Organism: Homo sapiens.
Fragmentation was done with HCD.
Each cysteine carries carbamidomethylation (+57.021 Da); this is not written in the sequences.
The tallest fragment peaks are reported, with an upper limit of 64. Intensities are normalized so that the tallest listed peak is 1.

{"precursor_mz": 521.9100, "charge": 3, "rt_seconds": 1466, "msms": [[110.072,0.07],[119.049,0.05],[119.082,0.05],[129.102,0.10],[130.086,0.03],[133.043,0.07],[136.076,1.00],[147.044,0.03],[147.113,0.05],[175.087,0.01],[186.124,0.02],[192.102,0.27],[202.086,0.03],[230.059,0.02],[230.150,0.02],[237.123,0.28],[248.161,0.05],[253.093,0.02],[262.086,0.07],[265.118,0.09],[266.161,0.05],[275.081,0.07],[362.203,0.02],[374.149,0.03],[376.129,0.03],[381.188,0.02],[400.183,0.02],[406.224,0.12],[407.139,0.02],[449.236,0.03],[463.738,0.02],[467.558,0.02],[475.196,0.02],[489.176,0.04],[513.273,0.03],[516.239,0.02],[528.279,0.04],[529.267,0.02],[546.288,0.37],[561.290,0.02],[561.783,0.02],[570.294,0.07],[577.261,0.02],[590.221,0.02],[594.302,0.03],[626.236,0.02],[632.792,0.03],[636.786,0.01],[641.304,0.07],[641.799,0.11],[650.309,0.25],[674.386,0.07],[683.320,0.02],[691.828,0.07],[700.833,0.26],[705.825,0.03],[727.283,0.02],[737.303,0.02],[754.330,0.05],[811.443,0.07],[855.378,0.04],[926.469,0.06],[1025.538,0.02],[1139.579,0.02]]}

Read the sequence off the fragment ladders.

Charge 3+ and m/z 521.9100 put the neutral mass of the precursor at 1562.708 Da.

The y-ion series, read from the C-terminus, with a start of 19.018 (water plus a proton):
y1 147.113: +128.095 = K
y2 248.161: +101.048 = T
y3 362.203: +114.042 = N
y4 449.236: +87.033 = S
y5 546.288: +97.052 = P
y6 674.386: +128.098 = K
y7 811.443: +137.057 = H
y8 926.469: +115.026 = perhaps D
y9 1025.538: +99.069 = V
y10 1139.579: +114.041 = N
Subtracting the last y ion from MH+: 424.14 = a stretch that the mass alone does not identify

That gives [gap 424.14]NV[gap 115.026]HKPSNTK; these steps do not settle the rest.

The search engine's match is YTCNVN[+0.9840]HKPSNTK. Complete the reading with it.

424.14 Da is YTC[+57.0215], whose residues add up to 424.142.
115.026 Da is N[+0.9840], whose residues add up to 115.027.
The whole peptide comes to 1562.715 Da, against 1562.708 measured.

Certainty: very strong, 99%
What each peak is: y1 147.113, y2 248.161, y3 362.203, y4 449.236, y5 546.288, y6 674.386, y7 811.443, y7^2 406.224, y8 926.469, y8^2 463.738, y9 1025.538, y9^2 513.273, y10 1139.579, y10^2 570.294, y11^2 650.309, y12^2 700.833, y12^3 467.558, b2 265.118, y1-H2O 129.102, y1-NH3 130.086, y2-H2O 230.150, y5-H2O 528.279, y5-NH3 529.267, y10-H2O^2 561.290, y10-NH3^2 561.783, y11-H2O^2 641.304, y11-NH3^2 641.799, y12-H2O^2 691.828, b3-H2O 407.139, a2 237.123, precursor-NH3^3 516.239, internal-N[+0.9840]H 253.093, internal-TC 262.086, internal-HK 266.161, internal-CN 275.081, internal-CNV 374.149, internal-TCN 376.129, internal-N[+0.9840]HK 381.188, internal-PSNT 400.183, internal-TCNV 475.196, internal-CNVN[+0.9840] 489.176, imm(H) 110.072, imm(C(cam)) 133.043, imm(Y) 136.076